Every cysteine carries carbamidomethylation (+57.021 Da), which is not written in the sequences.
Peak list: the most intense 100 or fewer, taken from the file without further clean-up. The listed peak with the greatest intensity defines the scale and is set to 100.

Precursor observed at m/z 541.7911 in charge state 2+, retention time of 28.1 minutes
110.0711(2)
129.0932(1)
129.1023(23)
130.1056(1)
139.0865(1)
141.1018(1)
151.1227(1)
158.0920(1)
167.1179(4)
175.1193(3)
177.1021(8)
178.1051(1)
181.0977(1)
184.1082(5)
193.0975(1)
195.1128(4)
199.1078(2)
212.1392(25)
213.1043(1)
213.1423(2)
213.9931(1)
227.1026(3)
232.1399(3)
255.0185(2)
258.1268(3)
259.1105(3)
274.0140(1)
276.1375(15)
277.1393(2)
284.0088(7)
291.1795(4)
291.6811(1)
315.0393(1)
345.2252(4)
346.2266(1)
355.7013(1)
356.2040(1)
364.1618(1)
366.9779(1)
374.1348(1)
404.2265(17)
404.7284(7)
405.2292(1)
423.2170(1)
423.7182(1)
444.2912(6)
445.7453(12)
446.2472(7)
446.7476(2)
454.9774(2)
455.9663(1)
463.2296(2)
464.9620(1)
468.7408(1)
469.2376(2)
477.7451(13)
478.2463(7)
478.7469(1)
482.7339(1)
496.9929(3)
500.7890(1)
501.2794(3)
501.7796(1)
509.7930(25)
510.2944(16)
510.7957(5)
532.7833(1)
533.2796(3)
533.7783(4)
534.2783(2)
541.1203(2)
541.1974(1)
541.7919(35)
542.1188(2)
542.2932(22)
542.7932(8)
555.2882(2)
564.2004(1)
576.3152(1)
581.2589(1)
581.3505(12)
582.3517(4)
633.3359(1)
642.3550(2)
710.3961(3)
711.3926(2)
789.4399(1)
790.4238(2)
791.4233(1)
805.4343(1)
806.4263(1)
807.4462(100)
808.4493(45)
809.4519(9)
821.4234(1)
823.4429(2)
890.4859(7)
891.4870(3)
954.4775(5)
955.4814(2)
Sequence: KM[+15.9949]PEHVLGR 99%
Theoretical neutral mass: 1081.5702 Da
Mass error: -2.4 ppm
Explained intensity: 83%
Backbone bonds with an ion: 8 of 8
Peak assignments: 175.1193 [y1] | 232.1399 [y2] | 345.2252 [y3] | 444.2912 [y4] | 581.3505 [y5] | 291.1795 [y5^2+] | 710.3961 [y6] | 355.7013 [y6^2+] | 807.4462 [y7] | 404.2265 [y7^2+] | 954.4775 [y8] | 477.7451 [y8^2+] | 276.1375 [b2] | 158.0920 [y1-NH3] | 789.4399 [y7-H2O] | 790.4238 [y7-NH3] | 890.4859 [y8-CH4SO] | 445.7453 [y8-CH4SO^2+] | 468.7408 [y8-H2O^2+] | 212.1392 [b2-CH4SO] | 258.1268 [b2-H2O] | 259.1105 [b2-NH3] | 509.7930 [p-CH4SO^2+] | 532.7833 [p-H2O^2+] | 533.2796 [p-NH3^2+] | 541.7919 [p^2+] | 199.1078 [internal PE-CO] | 227.1026 [internal PE] | 364.1618 [internal PEH] | 374.1348 [internal M[+15.9949]PE] | 463.2296 [internal PEHV] | 576.3152 [internal PEHVL] | 633.3359 [internal PEHVLG] | 110.0711 [imm. H] | 213.1423 [b2-CH4SO 13C] | 277.1393 [b2 13C] | 291.6811 [y5^2+ 13C] | 346.2266 [y3 13C] | 356.2040 [y6^2+ 13C] | 404.7284 [y7^2+ 13C] | 405.2292 [y7^2+ 13C2] | 446.2472 [y8-CH4SO^2+ 13C] | 446.7476 [y8-CH4SO^2+ 13C2] | 478.2463 [y8^2+ 13C] | 478.7469 [y8^2+ 13C2] | 510.2944 [p-CH4SO^2+ 13C] | 510.7957 [p-CH4SO^2+ 13C2] | 533.7783 [p-NH3^2+ 13C] | 534.2783 [p-NH3^2+ 13C2] | 542.2932 [p^2+ 13C] | 542.7932 [p^2+ 13C2] | 582.3517 [y5 13C] | 791.4233 [y7-NH3 13C] | 808.4493 [y7 13C] | 809.4519 [y7 13C2] | 891.4870 [y8-CH4SO 13C] | 955.4814 [y8 13C]

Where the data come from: Sample source (organism): Homo sapiens. The protease used was trypsin. Fragmentation mode: HCD.